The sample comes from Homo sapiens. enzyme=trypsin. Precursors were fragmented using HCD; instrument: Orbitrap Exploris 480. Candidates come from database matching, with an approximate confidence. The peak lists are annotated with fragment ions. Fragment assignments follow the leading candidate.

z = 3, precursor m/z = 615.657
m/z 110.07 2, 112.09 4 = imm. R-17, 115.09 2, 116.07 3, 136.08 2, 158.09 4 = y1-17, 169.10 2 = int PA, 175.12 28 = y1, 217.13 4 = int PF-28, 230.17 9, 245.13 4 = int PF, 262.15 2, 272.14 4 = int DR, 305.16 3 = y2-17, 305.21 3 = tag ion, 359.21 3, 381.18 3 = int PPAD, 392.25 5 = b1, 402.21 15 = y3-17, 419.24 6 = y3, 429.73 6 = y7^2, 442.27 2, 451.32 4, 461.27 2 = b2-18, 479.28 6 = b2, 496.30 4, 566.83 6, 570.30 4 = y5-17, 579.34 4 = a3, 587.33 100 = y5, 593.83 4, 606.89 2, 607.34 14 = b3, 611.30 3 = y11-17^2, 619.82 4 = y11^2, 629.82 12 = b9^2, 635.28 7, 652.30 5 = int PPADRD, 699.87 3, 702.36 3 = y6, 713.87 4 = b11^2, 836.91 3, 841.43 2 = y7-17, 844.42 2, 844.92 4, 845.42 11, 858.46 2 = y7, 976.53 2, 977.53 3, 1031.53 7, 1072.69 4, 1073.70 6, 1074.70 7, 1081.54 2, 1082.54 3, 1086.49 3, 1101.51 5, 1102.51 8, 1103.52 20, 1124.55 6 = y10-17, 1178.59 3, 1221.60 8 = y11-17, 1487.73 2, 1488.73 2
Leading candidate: (+304.21)-SSQPPADRDPAPFR
Estimated probability: 99%
Next best: n/a
Mods: a TMTpro tag on the N-terminus; Formula: C74[13C]7H126N22[15N]2O25; Explained intensity: 64%; Bond coverage: 8 of 13; Neutral mass: 1843.949 Da; Order not shown by the fragments: P4-D7, P10-A11, P12-F13